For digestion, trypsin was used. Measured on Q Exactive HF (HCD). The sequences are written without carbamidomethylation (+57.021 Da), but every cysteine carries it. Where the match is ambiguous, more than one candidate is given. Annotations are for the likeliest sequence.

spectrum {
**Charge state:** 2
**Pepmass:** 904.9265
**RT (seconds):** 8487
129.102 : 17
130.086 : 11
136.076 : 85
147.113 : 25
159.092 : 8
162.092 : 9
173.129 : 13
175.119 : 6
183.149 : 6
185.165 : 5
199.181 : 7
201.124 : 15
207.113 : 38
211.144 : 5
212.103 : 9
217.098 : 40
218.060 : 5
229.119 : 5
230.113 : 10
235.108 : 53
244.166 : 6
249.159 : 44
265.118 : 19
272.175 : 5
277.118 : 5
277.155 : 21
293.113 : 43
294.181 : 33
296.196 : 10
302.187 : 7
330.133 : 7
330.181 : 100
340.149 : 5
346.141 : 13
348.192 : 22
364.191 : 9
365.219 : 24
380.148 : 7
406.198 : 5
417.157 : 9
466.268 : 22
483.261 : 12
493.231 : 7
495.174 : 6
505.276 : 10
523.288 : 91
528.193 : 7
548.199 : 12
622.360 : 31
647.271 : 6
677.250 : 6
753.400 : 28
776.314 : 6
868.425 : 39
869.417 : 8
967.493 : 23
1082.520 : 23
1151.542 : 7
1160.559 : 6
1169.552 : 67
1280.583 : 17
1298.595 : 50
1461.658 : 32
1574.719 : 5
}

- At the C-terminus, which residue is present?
  The residue is lysine (K).

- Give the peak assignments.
  129.102 [y1-H2O]; 130.086 [y1-NH3]; 136.076 [imm(Y)]; 147.113 [y1]; 173.129 [internal SL-CO]; 201.124 [internal SL]; 207.113 [a2]; 212.103 [internal GTA-H2O]; 217.098 [b2-H2O]; 230.113 [internal GTA]; 235.108 [b2]; 265.118 [internal YE-CO]; 277.155 [y2-NH3]; 293.113 [internal YE]; 294.181 [y2]; 330.181 [b3-H2O]; 346.141 [internal VDM]; 348.192 [b3]; 365.219 [y3]; 380.148 [internal YES]; 406.198 [internal LYE]; 466.268 [y4]; 493.231 [internal SLYE]; 495.174 [internal YESD]; 505.276 [y5-H2O]; 523.288 [y5]; 622.360 [y6]; 753.400 [y7]; 868.425 [y8]; 967.493 [y9]; 1082.520 [y10]; 1151.542 [y11-H2O]; 1169.552 [y11]; 1280.583 [y12-H2O]; 1298.595 [y12]; 1461.658 [y13]

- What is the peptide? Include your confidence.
  - FSLYESDVDMVGTAFK (99%)

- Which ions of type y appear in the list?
  y1, y2, y3, y4, y5, y6, y7, y8, y9, y10, y11, y12 and y13.

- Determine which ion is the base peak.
  What appears at m/z 330.181 is b3-H2O, namely the first 3 residues (FSL), charge 1+ after loss of water.

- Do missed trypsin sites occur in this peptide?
  Zero.